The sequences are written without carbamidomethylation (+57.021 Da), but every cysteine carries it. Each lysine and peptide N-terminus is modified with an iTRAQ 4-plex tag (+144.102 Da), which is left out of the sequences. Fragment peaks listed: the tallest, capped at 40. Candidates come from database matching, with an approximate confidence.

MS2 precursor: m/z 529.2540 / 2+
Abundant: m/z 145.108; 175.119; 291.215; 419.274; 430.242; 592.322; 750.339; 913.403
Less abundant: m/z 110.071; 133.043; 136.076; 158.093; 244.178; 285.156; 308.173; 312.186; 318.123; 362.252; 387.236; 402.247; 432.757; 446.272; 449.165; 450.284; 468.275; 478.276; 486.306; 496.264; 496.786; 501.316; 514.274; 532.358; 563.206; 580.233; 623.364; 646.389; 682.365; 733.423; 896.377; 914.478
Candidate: YGLNMCR [near certain]
PTMs: only the fixed ones; Elemental formula: C41[13C]3H72N13[15N]O12S2; Calculated mass: 1056.4967 Da; Matched intensity: 32%; Bonds covered: 4 of 6; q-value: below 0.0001; Source protein: Small ribosomal subunit protein uS14 (Rps29, P62274); Residues: 34-40; Order not fixed by the main ion series: G2-L3, M5-C6
Annotation:
133.043  imm(C(cam))
136.076  imm(Y)
145.108  whole tag
158.093  y1-NH3
175.119  y1
285.156  GLN internal
308.173  b1
318.123  y2-NH3
449.165  y3-NH3
450.284  a3
478.276  b3
563.206  y4-NH3
580.233  y4
592.322  b4
750.339  y6

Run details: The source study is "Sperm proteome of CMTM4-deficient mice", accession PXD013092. The analysed material came from Mus musculus. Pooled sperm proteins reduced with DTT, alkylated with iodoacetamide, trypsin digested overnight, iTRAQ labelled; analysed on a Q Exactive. The sample: material: sperm; itraq mix: Cmtm4 knockout and wild type. Digestion of the proteins employed trypsin. Acquired on Q Exactive.